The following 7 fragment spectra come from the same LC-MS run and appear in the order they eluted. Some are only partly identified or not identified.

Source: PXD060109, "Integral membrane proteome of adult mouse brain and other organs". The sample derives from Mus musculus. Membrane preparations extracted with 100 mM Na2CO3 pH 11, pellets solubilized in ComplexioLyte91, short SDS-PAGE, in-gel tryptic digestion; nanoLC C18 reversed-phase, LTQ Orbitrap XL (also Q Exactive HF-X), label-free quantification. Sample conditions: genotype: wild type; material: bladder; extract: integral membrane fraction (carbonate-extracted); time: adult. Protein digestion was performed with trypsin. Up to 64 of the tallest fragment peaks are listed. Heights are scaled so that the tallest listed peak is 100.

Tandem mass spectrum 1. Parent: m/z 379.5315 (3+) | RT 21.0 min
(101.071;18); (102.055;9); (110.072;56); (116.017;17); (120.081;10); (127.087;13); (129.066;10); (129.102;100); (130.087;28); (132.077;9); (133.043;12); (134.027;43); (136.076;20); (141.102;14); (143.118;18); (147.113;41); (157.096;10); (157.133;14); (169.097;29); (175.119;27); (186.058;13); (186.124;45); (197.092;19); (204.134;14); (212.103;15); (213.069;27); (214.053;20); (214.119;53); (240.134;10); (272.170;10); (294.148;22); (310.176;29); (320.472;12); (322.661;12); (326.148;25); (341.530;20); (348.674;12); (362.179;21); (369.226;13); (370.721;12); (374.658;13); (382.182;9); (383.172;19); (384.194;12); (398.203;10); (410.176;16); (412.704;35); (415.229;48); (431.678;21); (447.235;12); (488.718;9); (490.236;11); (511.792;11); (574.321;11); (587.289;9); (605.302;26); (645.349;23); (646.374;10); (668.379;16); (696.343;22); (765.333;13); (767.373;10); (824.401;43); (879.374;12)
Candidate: no confident match

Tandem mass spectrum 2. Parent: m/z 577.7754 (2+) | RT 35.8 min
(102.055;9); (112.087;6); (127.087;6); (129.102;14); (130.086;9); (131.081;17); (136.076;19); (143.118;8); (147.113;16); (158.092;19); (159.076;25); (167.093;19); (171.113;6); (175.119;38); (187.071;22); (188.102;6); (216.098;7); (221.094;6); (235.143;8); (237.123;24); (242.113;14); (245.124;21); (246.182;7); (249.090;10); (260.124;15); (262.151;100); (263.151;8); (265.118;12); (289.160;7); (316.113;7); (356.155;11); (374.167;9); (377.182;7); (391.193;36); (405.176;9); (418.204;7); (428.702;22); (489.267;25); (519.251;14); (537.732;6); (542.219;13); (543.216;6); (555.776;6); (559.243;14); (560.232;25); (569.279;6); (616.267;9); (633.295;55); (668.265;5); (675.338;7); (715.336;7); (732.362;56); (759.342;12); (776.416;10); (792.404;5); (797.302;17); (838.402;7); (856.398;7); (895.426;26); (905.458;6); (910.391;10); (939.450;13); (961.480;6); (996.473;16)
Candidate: SATYVNTE[Carbamidomethyl]GR (tentative, 60%) or other (tentative, 40%)
Assigned peaks:
(102.055;9) [none]; (112.087;6) [immonium R-NH3]; (127.087;6) [none]; (129.102;14) [none]; (130.086;9) [none]; (131.081;17) [a2]; (136.076;19) [immonium Y]; (143.118;8) [none]; (147.113;16) [none]; (158.092;19) [y1-NH3]; (159.076;25) [b2]; (167.093;19) [none]; (171.113;6) [none]; (175.119;38) [y1]; (187.071;22) [none]; (188.102;6) [none]; (216.098;7) [none]; (221.094;6) [none]; (235.143;8) [none]; (237.123;24) [none]; (242.113;14) [b3-H2O]; (245.124;21) [none]; (246.182;7) [none]; (249.090;10) [none]; (260.124;15) [b3]; (262.151;100) [none]; (263.151;8) [none]; (265.118;12) [none]; (289.160;7) [none]; (316.113;7) [none]; (356.155;11) [none]; (374.167;9) [none]; (377.182;7) [int. YVN]; (391.193;36) [none]; (405.176;9) [b4-H2O]; (418.204;7) [y3]; (428.702;22) [none]; (489.267;25) [none]; (519.251;14) [y4]; (537.732;6) [none]; (542.219;13) [none]; (543.216;6) [none]; (555.776;6) [none]; (559.243;14) [none]; (560.232;25) [none]; (569.279;6) [none]; (616.267;9) [y5-NH3]; (633.295;55) [y5]; (668.265;5) [none]; (675.338;7) [none]; (715.336;7) [y6-NH3]; (732.362;56) [y6]; (759.342;12) [none]; (776.416;10) [none]; (792.404;5) [none]; (797.302;17) [none]; (838.402;7) [none]; (856.398;7) [none]; (895.426;26) [y7]; (905.458;6) [none]; (910.391;10) [none]; (939.450;13) [none]; (961.480;6) [none]; (996.473;16) [y8]

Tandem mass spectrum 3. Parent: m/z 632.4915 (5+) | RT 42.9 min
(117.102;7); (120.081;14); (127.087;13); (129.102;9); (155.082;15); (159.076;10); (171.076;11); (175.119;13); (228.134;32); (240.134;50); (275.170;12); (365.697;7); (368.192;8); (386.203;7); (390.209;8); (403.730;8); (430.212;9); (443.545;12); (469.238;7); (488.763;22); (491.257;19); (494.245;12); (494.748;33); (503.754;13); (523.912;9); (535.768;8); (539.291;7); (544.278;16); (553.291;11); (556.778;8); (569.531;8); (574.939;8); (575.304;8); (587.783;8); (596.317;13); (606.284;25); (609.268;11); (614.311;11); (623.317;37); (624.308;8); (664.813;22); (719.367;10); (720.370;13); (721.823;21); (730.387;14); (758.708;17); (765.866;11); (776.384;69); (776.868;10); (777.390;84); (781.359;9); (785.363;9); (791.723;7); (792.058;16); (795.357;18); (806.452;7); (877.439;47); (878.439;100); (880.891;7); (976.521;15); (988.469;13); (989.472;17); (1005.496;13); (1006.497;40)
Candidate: GGP[Oxidation]GERGEHGPP[Oxidation]GPAGFP[Oxidation]GAP[Oxidation]GQNGEP[Oxidation]GAKGER (doubtful, 35%) or other (leaning, 65%)
Assigned peaks:
(117.102;7) [none]; (120.081;14) [immonium F]; (127.087;13) [none]; (129.102;9) [none]; (155.082;15) [none]; (159.076;10) [none]; (171.076;11) [none]; (175.119;13) [y1]; (228.134;32) [none]; (240.134;50) [none]; (275.170;12) [none]; (365.697;7) [y7²⁺]; (368.192;8) [none]; (386.203;7) [none]; (390.209;8) [none]; (403.730;8) [none]; (430.212;9) [y8²⁺]; (443.545;12) [y13³⁺]; (469.238;7) [none]; (488.763;22) [none]; (491.257;19) [none]; (494.245;12) [none]; (494.748;33) [none]; (503.754;13) [none]; (523.912;9) [y16³⁺]; (535.768;8) [none]; (539.291;7) [none]; (544.278;16) [none]; (553.291;11) [none]; (556.778;8) [none]; (569.531;8) [none]; (574.939;8) [none]; (575.304;8) [none]; (587.783;8) [none]; (596.317;13) [none]; (606.284;25) [none]; (609.268;11) [b13²⁺]; (614.311;11) [none]; (623.317;37) [none]; (624.308;8) [none]; (664.813;22) [y13²⁺]; (719.367;10) [none]; (720.370;13) [none]; (721.823;21) [b16²⁺]; (730.387;14) [y7]; (758.708;17) [none]; (765.866;11) [none]; (776.384;69) [none]; (776.868;10) [none]; (777.390;84) [none]; (781.359;9) [none]; (785.363;9) [y16²⁺]; (791.723;7) [none]; (792.058;16) [none]; (795.357;18) [b17²⁺]; (806.452;7) [none]; (877.439;47) [none]; (878.439;100) [none]; (880.891;7) [none]; (976.521;15) [none]; (988.469;13) [none]; (989.472;17) [none]; (1005.496;13) [none]; (1006.497;40) [none]

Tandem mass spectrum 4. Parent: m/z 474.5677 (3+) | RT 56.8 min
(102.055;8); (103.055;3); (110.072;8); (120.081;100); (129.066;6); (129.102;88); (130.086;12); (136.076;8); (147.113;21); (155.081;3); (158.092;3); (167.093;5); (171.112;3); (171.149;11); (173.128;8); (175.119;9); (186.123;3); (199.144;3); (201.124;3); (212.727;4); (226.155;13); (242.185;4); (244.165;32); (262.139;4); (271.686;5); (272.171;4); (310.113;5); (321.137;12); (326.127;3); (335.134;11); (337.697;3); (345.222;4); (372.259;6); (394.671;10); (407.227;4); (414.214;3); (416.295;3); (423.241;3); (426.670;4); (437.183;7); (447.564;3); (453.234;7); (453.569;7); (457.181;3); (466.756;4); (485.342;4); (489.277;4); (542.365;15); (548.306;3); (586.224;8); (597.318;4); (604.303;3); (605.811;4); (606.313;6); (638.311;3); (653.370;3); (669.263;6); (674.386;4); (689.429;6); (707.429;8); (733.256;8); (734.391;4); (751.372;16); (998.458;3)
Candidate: [Carbamidomethyl]-FDHEM[Oxidation]FGLKPK (tentative, 50%) or FDH[Carbamidomethyl]EM[Oxidation]FGLKPK (doubtful, 20%) or FD[Carbamidomethyl]HEM[Oxidation]FGLKPK (doubtful, 5%) or other (doubtful, 25%)
Too few site-determining ions to place the modification firmly.
Assigned peaks (first sequence):
(102.055;8) [immonium E]; (103.055;3) [none]; (110.072;8) [immonium H]; (120.081;100) [immonium F]; (129.066;6) [none]; (129.102;88) [y1-H2O]; (130.086;12) [y1-NH3]; (136.076;8) [none]; (147.113;21) [y1]; (155.081;3) [none]; (158.092;3) [none]; (167.093;5) [none]; (171.112;3) [none]; (171.149;11) [none]; (173.128;8) [none]; (175.119;9) [none]; (186.123;3) [none]; (199.144;3) [none]; (201.124;3) [none]; (212.727;4) [none]; (226.155;13) [y2-H2O]; (242.185;4) [none]; (244.165;32) [y2]; (262.139;4) [none]; (271.686;5) [y5²⁺]; (272.171;4) [none]; (310.113;5) [none]; (321.137;12) [none]; (326.127;3) [none]; (335.134;11) [none]; (337.697;3) [none]; (345.222;4) [y6²⁺]; (372.259;6) [y3]; (394.671;10) [none]; (407.227;4) [none]; (414.214;3) [none]; (416.295;3) [none]; (423.241;3) [none]; (426.670;4) [none]; (437.183;7) [none]; (447.564;3) [none]; (453.234;7) [precursor-CH4SO³⁺]; (453.569;7) [precursor-CH4SO³⁺ 13C]; (457.181;3) [b3]; (466.756;4) [none]; (485.342;4) [y4]; (489.277;4) [none]; (542.365;15) [y5]; (548.306;3) [none]; (586.224;8) [b4]; (597.318;4) [none]; (604.303;3) [none]; (605.811;4) [none]; (606.313;6) [none]; (638.311;3) [none]; (653.370;3) [none]; (669.263;6) [b5-CH4SO]; (674.386;4) [none]; (689.429;6) [y6]; (707.429;8) [none]; (733.256;8) [b5]; (734.391;4) [none]; (751.372;16) [none]; (998.458;3) [none]

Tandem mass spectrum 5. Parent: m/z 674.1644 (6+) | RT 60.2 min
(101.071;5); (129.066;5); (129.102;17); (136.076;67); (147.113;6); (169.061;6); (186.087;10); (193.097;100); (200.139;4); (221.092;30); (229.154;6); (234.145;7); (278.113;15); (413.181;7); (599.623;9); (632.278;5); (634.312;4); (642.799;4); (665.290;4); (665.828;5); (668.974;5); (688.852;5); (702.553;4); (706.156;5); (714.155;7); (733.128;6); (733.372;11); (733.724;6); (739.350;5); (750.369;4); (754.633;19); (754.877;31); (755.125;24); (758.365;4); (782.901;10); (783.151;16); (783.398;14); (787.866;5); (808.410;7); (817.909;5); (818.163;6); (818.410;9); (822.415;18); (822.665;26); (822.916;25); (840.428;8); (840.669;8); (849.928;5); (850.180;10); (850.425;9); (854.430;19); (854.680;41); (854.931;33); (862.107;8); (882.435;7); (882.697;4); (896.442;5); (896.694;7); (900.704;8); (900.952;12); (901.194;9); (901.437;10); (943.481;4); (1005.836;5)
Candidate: not identified

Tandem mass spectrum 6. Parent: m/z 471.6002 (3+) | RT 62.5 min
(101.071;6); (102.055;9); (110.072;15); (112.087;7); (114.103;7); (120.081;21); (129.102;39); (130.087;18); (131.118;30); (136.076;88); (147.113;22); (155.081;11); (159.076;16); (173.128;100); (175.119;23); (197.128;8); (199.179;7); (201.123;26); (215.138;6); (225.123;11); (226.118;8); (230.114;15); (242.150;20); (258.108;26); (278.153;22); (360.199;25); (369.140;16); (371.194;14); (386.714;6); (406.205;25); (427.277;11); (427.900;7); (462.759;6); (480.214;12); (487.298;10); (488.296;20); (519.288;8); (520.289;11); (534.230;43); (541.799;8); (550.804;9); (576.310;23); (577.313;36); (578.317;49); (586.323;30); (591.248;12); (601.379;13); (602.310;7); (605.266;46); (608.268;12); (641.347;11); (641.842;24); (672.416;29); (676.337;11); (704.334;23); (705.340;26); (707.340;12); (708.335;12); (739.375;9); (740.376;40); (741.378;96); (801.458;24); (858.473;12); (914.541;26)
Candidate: LQAE[Carbamidomethyl]IEALKGQR (leaning, 75%) or other (doubtful, 25%)
Assigned peaks:
(101.071;6) [immonium Q]; (102.055;9) [immonium E]; (110.072;15) [none]; (112.087;7) [immonium R-NH3]; (114.103;7) [none]; (120.081;21) [none]; (129.102;39) [none]; (130.087;18) [none]; (131.118;30) [none]; (136.076;88) [none]; (147.113;22) [none]; (155.081;11) [none]; (159.076;16) [none]; (173.128;100) [none]; (175.119;23) [y1]; (197.128;8) [none]; (199.179;7) [none]; (201.123;26) [none]; (215.138;6) [none]; (225.123;11) [b2-NH3]; (226.118;8) [none]; (230.114;15) [none]; (242.150;20) [b2]; (258.108;26) [none]; (278.153;22) [none]; (360.199;25) [y3]; (369.140;16) [none]; (371.194;14) [int. AE[Carbamidomethyl]I]; (386.714;6) [none]; (406.205;25) [none]; (427.277;11) [none]; (427.900;7) [none]; (462.759;6) [none]; (480.214;12) [none]; (487.298;10) [none]; (488.296;20) [y4]; (519.288;8) [none]; (520.289;11) [none]; (534.230;43) [none]; (541.799;8) [y9-H2O²⁺]; (550.804;9) [y9²⁺]; (576.310;23) [none]; (577.313;36) [none]; (578.317;49) [none]; (586.323;30) [y10²⁺]; (591.248;12) [none]; (601.379;13) [y5]; (602.310;7) [none]; (605.266;46) [none]; (608.268;12) [none]; (641.347;11) [y11-H2O²⁺]; (641.842;24) [y11-NH3²⁺]; (672.416;29) [y6]; (676.337;11) [none]; (704.334;23) [none]; (705.340;26) [none]; (707.340;12) [none]; (708.335;12) [none]; (739.375;9) [none]; (740.376;40) [none]; (741.378;96) [b6]; (801.458;24) [y7]; (858.473;12) [none]; (914.541;26) [y8]

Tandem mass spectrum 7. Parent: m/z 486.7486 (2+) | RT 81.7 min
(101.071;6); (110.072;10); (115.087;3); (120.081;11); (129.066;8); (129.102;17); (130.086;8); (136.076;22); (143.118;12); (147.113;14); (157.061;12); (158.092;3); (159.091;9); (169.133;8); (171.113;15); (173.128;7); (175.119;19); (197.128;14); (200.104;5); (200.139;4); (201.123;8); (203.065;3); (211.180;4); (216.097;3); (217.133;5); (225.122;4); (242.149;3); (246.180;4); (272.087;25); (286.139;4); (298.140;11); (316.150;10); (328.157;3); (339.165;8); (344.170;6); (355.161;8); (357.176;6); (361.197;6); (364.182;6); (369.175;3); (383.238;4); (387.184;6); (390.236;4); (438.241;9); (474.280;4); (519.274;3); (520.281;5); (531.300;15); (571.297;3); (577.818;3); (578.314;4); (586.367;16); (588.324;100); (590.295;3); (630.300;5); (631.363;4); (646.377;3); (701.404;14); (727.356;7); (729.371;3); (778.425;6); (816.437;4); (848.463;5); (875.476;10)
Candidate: SS[Dehydrated]DLGGLWR (tentative, 45%) or S[Dehydrated]SDLGGLWR (tentative, 45%)
Too few site-determining ions to place the modification firmly.
Assigned peaks (first sequence):
(101.071;6) [none]; (110.072;10) [none]; (115.087;3) [none]; (120.081;11) [none]; (129.066;8) [a2]; (129.102;17) [none]; (130.086;8) [none]; (136.076;22) [none]; (143.118;12) [none]; (147.113;14) [none]; (157.061;12) [b2]; (158.092;3) [y1-NH3]; (159.091;9) [immonium W]; (169.133;8) [none]; (171.113;15) [none]; (173.128;7) [none]; (175.119;19) [y1]; (197.128;14) [none]; (200.104;5) [none]; (200.139;4) [none]; (201.123;8) [none]; (203.065;3) [none]; (211.180;4) [none]; (216.097;3) [none]; (217.133;5) [none]; (225.122;4) [none]; (242.149;3) [none]; (246.180;4) [none]; (272.087;25) [b3]; (286.139;4) [int. DLG]; (298.140;11) [int. S[Dehydrated]DL]; (316.150;10) [none]; (328.157;3) [none]; (339.165;8) [none]; (344.170;6) [y2-NH3]; (355.161;8) [int. S[Dehydrated]DLG]; (357.176;6) [none]; (361.197;6) [y2]; (364.182;6) [none]; (369.175;3) [none]; (383.238;4) [none]; (387.184;6) [none]; (390.236;4) [none]; (438.241;9) [none]; (474.280;4) [y3]; (519.274;3) [none]; (520.281;5) [none]; (531.300;15) [y4]; (571.297;3) [y5-NH3]; (577.818;3) [none]; (578.314;4) [none]; (586.367;16) [none]; (588.324;100) [y5]; (590.295;3) [none]; (630.300;5) [none]; (631.363;4) [none]; (646.377;3) [none]; (701.404;14) [y6]; (727.356;7) [none]; (729.371;3) [none]; (778.425;6) [none]; (816.437;4) [y7]; (848.463;5) [none]; (875.476;10) [none]